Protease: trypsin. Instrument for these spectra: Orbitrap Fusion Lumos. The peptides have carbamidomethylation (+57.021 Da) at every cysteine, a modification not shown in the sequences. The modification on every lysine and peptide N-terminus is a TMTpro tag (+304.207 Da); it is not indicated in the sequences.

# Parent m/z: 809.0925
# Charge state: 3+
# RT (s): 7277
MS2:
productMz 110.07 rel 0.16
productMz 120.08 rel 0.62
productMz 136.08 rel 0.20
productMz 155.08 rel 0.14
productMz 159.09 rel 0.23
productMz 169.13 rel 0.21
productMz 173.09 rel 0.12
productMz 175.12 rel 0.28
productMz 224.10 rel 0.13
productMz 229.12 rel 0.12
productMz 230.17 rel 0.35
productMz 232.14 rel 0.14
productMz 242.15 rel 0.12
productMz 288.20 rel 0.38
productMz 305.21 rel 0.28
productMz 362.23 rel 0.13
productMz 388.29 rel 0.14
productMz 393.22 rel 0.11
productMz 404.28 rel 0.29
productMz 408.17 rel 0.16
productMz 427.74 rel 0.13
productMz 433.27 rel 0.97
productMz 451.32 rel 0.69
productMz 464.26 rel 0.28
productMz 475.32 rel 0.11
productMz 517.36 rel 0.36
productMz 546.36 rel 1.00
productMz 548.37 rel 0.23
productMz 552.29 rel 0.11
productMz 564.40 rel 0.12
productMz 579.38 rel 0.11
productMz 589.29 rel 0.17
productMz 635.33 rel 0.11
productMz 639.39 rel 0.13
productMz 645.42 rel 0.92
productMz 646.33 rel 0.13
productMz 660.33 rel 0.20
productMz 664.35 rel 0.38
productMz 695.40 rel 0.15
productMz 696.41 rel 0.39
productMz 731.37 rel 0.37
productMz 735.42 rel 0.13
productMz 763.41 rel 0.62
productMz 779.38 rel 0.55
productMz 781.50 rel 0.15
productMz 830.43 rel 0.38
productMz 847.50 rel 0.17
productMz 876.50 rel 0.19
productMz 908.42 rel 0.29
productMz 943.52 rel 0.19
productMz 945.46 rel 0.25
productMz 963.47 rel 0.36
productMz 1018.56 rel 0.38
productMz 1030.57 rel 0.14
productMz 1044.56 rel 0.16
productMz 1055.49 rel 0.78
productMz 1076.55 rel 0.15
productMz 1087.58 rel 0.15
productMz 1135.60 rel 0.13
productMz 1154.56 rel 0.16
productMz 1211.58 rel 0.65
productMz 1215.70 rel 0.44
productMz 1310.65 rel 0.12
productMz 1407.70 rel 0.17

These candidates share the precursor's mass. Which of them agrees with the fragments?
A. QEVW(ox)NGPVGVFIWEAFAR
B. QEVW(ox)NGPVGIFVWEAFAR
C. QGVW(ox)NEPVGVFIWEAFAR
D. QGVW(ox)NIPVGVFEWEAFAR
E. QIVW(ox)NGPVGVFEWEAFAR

Candidate E: QIVW(ox)NGPVGVFEWEAFAR. Matched b and y ions stand at 5 for A, 5 for B, 5 for C, 12 for D and 15 for E.

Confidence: 90%
Labelled peaks: 175.12 (y1), 393.22 (y3), 464.26 (y4), 779.38 (y6), 908.42 (y7), 1055.49 (y8), 1154.56 (y9), 1211.58 (y10), 1310.65 (y11), 1407.70 (y12), 433.27 (b1), 546.36 (b2), 645.42 (b3), 847.50 (b4), 1018.56 (b6), 155.08 (int. GP), 120.08 (imm F), 159.09 (imm W), 305.21 (tag ion)